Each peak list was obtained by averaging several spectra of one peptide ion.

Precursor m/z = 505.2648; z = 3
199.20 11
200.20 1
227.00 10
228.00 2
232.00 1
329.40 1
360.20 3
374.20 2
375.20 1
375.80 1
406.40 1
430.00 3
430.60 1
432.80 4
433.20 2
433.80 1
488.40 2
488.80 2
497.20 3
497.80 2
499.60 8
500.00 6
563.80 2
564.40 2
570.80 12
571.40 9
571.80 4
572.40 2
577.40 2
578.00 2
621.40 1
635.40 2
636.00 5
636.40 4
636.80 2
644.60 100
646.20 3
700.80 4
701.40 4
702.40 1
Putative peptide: IIFFEDKNFQGR 99%
Elemental formula: C71H104N18O19
Monoisotopic mass: 1512.7725 Da
Share of listed intensity explained: 66%
Backbone bonds with an ion: 6 of 11
Annotation: 199.20 [a2], 227.00 [b2], 360.20 [y3], 430.00 [y10^3], 432.80 [y7^2], 488.40 [y8-18^2], 497.20 [y8^2], 570.80 [y9^2], 644.60 [y10^2], 700.80 [y11^2]

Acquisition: Sample species: Danio rerio. Note that fragmentation was by CID. Low-resolution MS/MS; allow 0.5 m/z on fragment masses.